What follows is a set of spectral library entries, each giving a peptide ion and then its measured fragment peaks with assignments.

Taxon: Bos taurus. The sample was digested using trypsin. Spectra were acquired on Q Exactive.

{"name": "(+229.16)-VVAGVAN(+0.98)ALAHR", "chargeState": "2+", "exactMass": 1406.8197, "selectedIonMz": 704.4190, "masses": [110.071, 158.093, 175.119, 188.159, 230.170, 248.180, 252.145, 295.151, 301.243, 312.179, 329.238, 330.237, 358.228, 376.275, 428.307, 429.265, 499.344, 542.350, 550.310, 556.365, 567.335, 655.432, 657.447, 667.395, 682.355, 695.411, 695.907, 726.469, 741.447, 752.376, 753.397, 841.498, 866.494, 909.487, 912.533, 980.527, 1079.596, 1178.671, 1249.703, 1250.702], "heights": [31.1, 6.3, 51.9, 7.4, 100.0, 8.2, 7.5, 10.8, 30.0, 5.9, 54.1, 7.7, 13.0, 19.3, 26.5, 9.7, 12.9, 8.6, 6.2, 13.7, 88.7, 12.1, 7.3, 6.3, 11.1, 6.3, 15.2, 9.3, 6.1, 6.2, 6.5, 31.1, 6.1, 8.2, 6.5, 15.3, 19.9, 6.1, 16.1, 25.4], "assignment": ["immonium H", "y1-NH3", "y1", "", "intact tag", "", "", "y2-NH3", "a1", "y2", "b1", "", "", "", "b2", "", "b3", "", "y5-NH3", "b4", "y5", "b5", "", "", "y6", "precursor-H2O 2+", "precursor-NH3 2+", "b6", "", "", "y7", "b7", "", "y9", "b8", "y10", "y11", "", "", ""]}
Confidence: almost certain, 99%